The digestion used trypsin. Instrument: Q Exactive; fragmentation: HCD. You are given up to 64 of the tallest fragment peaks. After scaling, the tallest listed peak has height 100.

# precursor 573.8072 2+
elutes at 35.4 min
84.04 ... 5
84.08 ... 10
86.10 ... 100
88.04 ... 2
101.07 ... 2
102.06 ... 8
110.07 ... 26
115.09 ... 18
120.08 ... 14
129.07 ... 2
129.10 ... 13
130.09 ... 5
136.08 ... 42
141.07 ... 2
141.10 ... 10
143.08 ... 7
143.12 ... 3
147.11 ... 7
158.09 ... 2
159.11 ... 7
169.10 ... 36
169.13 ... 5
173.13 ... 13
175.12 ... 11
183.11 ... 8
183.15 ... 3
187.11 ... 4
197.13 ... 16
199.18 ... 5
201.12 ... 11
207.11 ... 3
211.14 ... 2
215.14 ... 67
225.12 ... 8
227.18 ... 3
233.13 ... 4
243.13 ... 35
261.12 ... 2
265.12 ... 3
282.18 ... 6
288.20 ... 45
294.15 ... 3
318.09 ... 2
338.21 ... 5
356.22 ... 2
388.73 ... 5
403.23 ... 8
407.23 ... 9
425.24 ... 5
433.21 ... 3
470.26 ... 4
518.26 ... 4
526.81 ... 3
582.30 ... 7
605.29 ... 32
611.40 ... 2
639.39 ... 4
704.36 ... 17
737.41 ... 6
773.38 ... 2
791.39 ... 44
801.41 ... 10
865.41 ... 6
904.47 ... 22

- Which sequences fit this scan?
  #1 ELLSVSDDLR: 0.99

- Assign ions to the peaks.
  84.04 → imm E-H2O
86.10 → imm L/I
88.04 → imm D
102.06 → a(1)
158.09 → y(1)-NH3
159.11 → SV-CO internal
169.10 → SV-H2O internal
173.13 → LS-CO internal
175.12 → y(1)
183.11 → LS-H2O internal
187.11 → SV internal
199.18 → LL-CO internal
201.12 → LS internal
215.14 → a(2)
225.12 → b(2)-H2O
227.18 → LL internal
243.13 → b(2)
288.20 → y(2)
318.09 → SDD internal
338.21 → b(3)-H2O
356.22 → b(3)
403.23 → y(3)
425.24 → b(4)-H2O
518.26 → y(4)
605.29 → y(5)
704.36 → y(6)
773.38 → y(7)-H2O
791.39 → y(7)
904.47 → y(8)

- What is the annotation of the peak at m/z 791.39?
  The ion y(7) gives the peak at m/z 791.39; it corresponds to the last 7 residues (SVSDDLR), charge 1+.

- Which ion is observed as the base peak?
  m/z: 86.10 | Ion: imm L/I | Description: the immonium ion of leucine or isoleucine